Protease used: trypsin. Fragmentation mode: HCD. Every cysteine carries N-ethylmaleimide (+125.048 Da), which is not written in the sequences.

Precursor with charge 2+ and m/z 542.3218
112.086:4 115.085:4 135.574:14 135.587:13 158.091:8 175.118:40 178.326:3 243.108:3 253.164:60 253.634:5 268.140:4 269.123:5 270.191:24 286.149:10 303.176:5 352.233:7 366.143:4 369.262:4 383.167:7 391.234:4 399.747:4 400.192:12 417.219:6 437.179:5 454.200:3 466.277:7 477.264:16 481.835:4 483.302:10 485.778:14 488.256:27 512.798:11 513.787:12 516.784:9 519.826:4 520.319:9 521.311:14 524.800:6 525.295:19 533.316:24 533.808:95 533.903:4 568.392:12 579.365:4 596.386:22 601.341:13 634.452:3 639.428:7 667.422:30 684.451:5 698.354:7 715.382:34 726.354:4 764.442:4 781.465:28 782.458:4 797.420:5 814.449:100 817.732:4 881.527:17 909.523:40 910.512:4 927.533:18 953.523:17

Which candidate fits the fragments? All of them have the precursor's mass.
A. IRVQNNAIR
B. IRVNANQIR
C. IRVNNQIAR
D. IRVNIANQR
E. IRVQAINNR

Best fit: D
b and y ions with a match: 7 for A, 9 for B, 9 for C, 16 for D and 7 for E.

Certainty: secure
Peaks accounted for: 112.086 [imm R-17], 158.091 [y1-17], 175.118 [y1], 243.108 [internal-NQ], 253.164 [b2-17], 270.191 [b2], 286.149 [y2-17], 303.176 [y2], 352.233 [b3-17], 369.262 [b3], 391.234 [b7^2], 400.192 [y3-17], 417.219 [y3], 466.277 [b4-17], 477.264 [y8-17^2], 483.302 [b4], 485.778 [y8^2], 488.256 [y4], 533.316 [p-18^2], 533.808 [p-17^2], 568.392 [a5], 579.365 [b5-17], 596.386 [b5], 601.341 [y5], 639.428 [a6], 667.422 [b6], 698.354 [y6-17], 715.382 [y6], 764.442 [b7-17], 781.465 [b7], 797.420 [y7-17], 814.449 [y7], 881.527 [a8], 909.523 [b8], 953.523 [y8-17]